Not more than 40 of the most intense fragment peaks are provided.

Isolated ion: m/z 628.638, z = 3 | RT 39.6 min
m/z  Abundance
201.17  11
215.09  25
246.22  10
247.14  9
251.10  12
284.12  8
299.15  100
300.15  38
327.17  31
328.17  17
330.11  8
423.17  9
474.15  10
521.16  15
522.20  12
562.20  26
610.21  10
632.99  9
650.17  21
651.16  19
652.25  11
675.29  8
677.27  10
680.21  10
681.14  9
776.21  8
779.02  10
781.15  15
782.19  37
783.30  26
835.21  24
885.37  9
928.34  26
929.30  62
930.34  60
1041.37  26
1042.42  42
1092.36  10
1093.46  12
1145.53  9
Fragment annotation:
562.20 → y6
675.29 → y7 +L
330.11 → y3-NH3
Ranking: {"MDYNHFVSTNLGTGSLK": "90%"}
Chemical formula: C82H126N22O27S; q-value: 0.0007; Protein match: Expansin-YoaJ (yoaJ, O34918); Position in protein: 179-195; Species: Bacillus subtilis; Precursor neutral mass: 1882.892 Da

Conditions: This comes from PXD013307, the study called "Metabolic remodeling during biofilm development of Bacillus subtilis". Species of origin: Bacillus subtilis subsp. subtilis NCIB 3610 = ATCC 6051 = DSM 10. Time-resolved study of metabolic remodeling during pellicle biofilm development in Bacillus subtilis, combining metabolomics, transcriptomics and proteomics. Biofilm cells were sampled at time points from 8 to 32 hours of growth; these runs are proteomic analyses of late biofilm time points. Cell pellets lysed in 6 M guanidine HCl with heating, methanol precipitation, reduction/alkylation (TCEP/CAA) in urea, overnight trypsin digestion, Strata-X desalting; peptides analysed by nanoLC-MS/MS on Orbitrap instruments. The sample: strain: NCIB 3610; material: pellicle biofilm cells; time: 28 h. For digestion, trypsin was used. Fragmentation was done with HCD. The fragment scans are low resolution (about ±0.5 m/z).